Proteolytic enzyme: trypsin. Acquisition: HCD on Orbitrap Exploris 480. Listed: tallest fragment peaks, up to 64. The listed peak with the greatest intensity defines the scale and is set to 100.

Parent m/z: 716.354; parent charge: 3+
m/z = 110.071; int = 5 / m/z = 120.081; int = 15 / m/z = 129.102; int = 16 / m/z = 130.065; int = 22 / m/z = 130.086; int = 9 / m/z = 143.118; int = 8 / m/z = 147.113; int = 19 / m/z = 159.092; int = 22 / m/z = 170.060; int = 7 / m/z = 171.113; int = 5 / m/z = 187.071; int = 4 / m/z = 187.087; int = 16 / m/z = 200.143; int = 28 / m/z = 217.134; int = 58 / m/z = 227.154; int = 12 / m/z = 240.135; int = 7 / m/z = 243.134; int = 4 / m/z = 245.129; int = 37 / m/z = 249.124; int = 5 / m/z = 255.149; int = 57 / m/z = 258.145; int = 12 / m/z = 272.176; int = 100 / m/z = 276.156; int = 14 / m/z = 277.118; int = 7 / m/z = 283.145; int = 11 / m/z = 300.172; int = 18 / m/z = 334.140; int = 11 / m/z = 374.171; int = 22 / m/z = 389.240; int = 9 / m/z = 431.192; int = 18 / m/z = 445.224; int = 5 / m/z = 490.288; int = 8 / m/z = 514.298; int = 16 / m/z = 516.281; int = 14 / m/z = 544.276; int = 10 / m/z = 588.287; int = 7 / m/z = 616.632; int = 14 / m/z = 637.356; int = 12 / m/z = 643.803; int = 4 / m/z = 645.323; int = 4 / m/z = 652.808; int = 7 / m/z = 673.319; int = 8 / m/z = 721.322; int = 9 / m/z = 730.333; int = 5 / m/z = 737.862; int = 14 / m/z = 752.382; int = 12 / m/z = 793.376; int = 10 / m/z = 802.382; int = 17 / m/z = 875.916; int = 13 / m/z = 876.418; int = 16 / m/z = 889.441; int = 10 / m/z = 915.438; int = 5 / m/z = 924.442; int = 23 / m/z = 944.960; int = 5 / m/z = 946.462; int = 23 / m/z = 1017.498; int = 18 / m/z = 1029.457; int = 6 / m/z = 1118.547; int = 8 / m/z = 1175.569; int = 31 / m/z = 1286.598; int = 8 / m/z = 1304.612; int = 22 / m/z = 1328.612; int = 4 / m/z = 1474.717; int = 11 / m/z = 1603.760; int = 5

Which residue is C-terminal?
K, lysine.

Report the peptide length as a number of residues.
Length: 19 residues.

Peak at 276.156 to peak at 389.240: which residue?
Spacing 113.084 -> leucine or isoleucine (L/I), residue mass 113.084.

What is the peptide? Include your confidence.
* WLPFEGLEGTAGHDFTLEK: confident

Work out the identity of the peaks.
immonium H: 110.071
immonium F: 120.081
y1-H2O: 129.102
y1-NH3: 130.086
internal GL-CO: 143.118
y1: 147.113
immonium W: 159.092
internal GL: 171.113
internal EG: 187.071
internal PF-CO: 217.134
internal LE: 243.134
internal PF: 245.129
internal FT: 249.124
y2-H2O: 258.145
a2: 272.176
y2: 276.156
internal FE: 277.118
b2: 300.172
internal FEG: 334.140
internal PFE: 374.171
y3: 389.240
internal PFEG: 431.192
y7^2+: 445.224
y4: 490.288
internal PFEGL: 544.276
y11^2+: 588.287
y17^3+: 616.632
y5: 637.356
y12-H2O^2+: 643.803
y12^2+: 652.808
internal PFEGLE: 673.319
y14^2+: 737.862
y6: 752.382
y15-H2O^2+: 793.376
y15^2+: 802.382
y16^2+: 875.916
y16^2+ M+1: 876.418
y7: 889.441
y17-H2O^2+: 915.438
y17^2+: 924.442
y8: 946.462
y9: 1017.498
y10: 1118.547
y11: 1175.569
y12-H2O: 1286.598
y12: 1304.612
y14: 1474.717
y15: 1603.760